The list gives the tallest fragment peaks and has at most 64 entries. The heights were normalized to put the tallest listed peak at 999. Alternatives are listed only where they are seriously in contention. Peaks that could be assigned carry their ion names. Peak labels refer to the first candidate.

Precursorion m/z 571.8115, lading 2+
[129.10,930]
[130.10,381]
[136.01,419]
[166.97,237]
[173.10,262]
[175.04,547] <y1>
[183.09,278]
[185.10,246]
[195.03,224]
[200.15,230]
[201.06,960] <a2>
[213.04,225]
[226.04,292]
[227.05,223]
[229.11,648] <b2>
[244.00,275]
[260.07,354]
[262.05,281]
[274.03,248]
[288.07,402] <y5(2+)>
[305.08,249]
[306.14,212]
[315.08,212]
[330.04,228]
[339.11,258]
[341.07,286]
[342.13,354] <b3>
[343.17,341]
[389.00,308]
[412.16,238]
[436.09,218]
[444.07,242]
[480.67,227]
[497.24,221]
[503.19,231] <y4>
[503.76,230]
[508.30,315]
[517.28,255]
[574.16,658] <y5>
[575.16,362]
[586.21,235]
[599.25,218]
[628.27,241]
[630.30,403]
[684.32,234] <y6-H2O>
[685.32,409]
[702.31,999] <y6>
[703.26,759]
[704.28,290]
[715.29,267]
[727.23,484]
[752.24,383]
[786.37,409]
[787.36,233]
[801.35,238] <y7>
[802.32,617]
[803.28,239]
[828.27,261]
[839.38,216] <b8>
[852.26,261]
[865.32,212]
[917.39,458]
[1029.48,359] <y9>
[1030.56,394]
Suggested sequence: IDLVQAAQER
How sure: very high
Modifications: none; Formula: C48H83N15O17; Mass error: -0.6 ppm; Backbone bonds with an ion: 8 of 9; Organism: Trichodesmium erythraeum; Observed mass: 1141.608 Da; Residues the ladder does not order: A7-Q8

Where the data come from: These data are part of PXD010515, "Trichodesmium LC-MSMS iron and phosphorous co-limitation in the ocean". This one is from Trichodesmium erythraeum IMS101. The sample: strain: IMS101. The digestion used trypsin. Analysis was carried out on Orbitrap Fusion. Expect fragment mass errors of up to 0.5 m/z.